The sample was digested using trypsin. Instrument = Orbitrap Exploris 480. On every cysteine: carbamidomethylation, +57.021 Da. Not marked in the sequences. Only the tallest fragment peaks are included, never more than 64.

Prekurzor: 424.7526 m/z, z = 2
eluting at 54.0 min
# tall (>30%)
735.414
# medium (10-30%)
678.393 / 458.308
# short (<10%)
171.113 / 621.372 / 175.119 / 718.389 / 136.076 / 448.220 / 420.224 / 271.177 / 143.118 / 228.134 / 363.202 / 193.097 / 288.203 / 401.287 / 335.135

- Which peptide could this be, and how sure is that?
  #1 IGGYGLIR (confident)

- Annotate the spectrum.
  {"735.414": "y7", "678.393": "y6", "458.308": "y4", "171.113": "b2", "621.372": "y5", "175.119": "y1", "718.389": "y7-17", "136.076": "imm. Y", "448.220": "b5", "420.224": "a5", "271.177": "y2-17", "143.118": "a2", "228.134": "b3", "288.203": "y2", "401.287": "y3", "335.135": "int GGYG"}

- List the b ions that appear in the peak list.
  b2, b3 and b5.